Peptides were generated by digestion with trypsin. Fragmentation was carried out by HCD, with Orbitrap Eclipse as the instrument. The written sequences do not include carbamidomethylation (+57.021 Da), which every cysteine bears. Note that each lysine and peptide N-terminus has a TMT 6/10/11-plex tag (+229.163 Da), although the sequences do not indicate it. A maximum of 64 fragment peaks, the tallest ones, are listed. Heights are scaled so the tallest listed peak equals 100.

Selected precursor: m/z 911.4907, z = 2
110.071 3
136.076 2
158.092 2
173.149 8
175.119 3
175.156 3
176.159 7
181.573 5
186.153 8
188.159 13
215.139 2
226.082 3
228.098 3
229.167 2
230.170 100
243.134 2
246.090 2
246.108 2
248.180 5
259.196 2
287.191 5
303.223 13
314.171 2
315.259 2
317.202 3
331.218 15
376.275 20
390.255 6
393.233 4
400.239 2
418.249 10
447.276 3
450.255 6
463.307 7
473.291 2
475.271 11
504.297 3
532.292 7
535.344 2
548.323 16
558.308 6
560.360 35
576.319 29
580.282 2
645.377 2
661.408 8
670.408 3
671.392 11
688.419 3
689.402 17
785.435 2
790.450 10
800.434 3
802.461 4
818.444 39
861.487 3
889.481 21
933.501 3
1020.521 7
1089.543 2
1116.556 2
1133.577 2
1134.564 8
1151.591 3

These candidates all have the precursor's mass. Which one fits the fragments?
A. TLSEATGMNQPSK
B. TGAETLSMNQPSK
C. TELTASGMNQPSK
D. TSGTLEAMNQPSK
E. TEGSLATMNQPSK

D, that is, TSGTLEAMNQPSK.

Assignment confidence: near certain
Identified fragments:
ion	m/z
internal TL	215.139
internal SGT-18	228.098
cleaved tag	230.170
internal LE	243.134
internal MN	246.090
internal SGT	246.108
a1	303.223
internal LEA	314.171
b1	331.218
y1	376.275
a2	390.255
b2-18	400.239
b2	418.249
a3	447.276
y2	463.307
b3	475.271
a4	548.323
b4-18	558.308
y3	560.360
b4	576.319
a5	661.408
y4-18	670.408
b5-18	671.392
y4	688.419
b5	689.402
y5-17	785.435
a6	790.450
b6-18	800.434
y5	802.461
b6	818.444
a7	861.487
b7	889.481
y6	933.501
b8	1020.521
b9-18	1116.556
y8	1133.577
b9	1134.564